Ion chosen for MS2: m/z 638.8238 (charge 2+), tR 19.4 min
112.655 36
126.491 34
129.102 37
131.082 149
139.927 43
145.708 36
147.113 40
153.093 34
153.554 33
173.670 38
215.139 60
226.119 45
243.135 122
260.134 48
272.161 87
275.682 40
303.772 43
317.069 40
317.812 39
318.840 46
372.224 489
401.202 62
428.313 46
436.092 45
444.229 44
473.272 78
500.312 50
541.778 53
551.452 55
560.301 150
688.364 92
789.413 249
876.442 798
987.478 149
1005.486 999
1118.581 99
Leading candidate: SAIESTQSTPQK - confident
Modifications: none | Molecular formula: C52H89N15O22 | Theoretical neutral mass: 1275.6307 Da | Error: +1.9 ppm | Bond coverage: 8 of 11 | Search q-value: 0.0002 | Taxon: Homo sapiens
Marked peaks: 147.113 = y(1) +K; 372.224 = y(3) +PQ; 473.272 = y(4) +T; 560.301 = y(5) +S; 688.364 = y(6) +Q; 789.413 = y(7) +T; 876.442 = y(8) +S; 1005.486 = y(9) +E; 272.161 = b(3) +SAI; 401.202 = b(4) +E; 129.102 = y(1)-H2O; 987.478 = y(9)-H2O; 131.082 = a(2); 215.139 = int(IE-CO); 226.119 = int(PQ); 243.135 = int(IE)

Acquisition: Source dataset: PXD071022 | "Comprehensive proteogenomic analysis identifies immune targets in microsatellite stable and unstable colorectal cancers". In terms of species, the sample is from Homo sapiens. Sample details: material: primary tumor tissue (colon); clinical group: gastrointestinal stromal tumor; extract: HLA class I peptides (W6/32 immunoprecipitation). Peptides analyzed as is, no protease digest. Acquisition instrument: Orbitrap Ascend.